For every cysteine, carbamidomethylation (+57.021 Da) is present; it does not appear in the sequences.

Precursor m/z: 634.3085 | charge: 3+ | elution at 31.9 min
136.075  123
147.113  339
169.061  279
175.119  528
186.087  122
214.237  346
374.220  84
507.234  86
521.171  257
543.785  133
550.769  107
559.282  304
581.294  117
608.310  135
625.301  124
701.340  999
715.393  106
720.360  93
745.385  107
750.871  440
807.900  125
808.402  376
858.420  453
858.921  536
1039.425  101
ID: GQTNVGEEGRGALEEAQR [99%]
Modified residues: none; Chemical formula: C75H125N27O31; Calculated mass: 1899.9035 Da; Error: +0.1 ppm; Matched intensity: 61%; Backbone bonds with an ion: 9 of 17; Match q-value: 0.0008; Protein: Vps53 N-terminal domain-containing protein (DPMN_011904, A0A9D4S2W5); Location: 61-78; Species: Dreissena polymorpha; Precursor neutral mass: 1899.904 Da; Residues the ladder does not order: G1-Q2, G6-E7, G9-A12, L13-E15, A16-Q17
Fragment annotation: 169.06 b(2)-NH3; 175.12 y(1); 186.09 b(2); 374.22 y(3); 543.79 y(10)++; 608.31 y(11)++; 701.34 y(13)++; 745.39 y(6); 750.87 y(14)++; 807.90 y(15)++; 858.42 y(16)++; 858.92 y(16)++ iso1

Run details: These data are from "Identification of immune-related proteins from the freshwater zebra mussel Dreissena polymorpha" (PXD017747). The sample was sourced from Dreissena polymorpha. Proteins were cut into peptides with trypsin. Mass spectrometer used: Q Exactive HF.